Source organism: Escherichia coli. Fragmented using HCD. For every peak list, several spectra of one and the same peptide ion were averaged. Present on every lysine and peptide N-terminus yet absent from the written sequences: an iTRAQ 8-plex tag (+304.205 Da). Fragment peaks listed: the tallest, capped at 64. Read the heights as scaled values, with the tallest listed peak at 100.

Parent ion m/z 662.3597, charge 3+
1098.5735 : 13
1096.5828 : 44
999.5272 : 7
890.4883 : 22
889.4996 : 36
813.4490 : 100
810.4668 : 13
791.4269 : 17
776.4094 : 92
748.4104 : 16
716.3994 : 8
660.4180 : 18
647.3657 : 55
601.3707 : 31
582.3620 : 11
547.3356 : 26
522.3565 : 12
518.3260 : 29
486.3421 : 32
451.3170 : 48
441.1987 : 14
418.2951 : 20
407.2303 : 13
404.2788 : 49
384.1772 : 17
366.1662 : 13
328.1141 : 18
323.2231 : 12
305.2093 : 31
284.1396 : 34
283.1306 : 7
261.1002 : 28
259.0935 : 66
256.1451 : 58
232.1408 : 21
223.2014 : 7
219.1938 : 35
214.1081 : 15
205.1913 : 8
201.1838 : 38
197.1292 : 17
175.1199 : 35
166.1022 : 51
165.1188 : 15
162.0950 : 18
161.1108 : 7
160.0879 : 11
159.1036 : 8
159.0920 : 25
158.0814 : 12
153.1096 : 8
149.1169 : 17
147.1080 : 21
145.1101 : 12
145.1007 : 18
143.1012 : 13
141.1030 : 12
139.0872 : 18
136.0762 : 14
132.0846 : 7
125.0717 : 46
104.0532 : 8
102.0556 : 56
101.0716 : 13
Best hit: VNEELPWPDDLVVR (almost certain)
Intensity explained: 45% | From protein: Uncharacterized protein YhiI (yhiI, P37626) | Position in protein: 339-352 | Taxon: Escherichia coli | Order taken from the database: L11-V13
Identified fragments: 102.0556 imm. E, 159.0920 imm. W, 175.1199 y1, 305.2093 whole tag, 328.1141 int. PDD, 404.2788 b1, 407.2303 y7++, 441.1987 int. PDDL, 486.3421 y4, 518.3260 b2, 601.3707 y5, 647.3657 b3, 716.3994 y6, 748.4104 a4, 776.4094 b4, 813.4490 y7, 889.4996 b5, 890.4883 b5 isotope, 999.5272 y8, 1096.5828 y9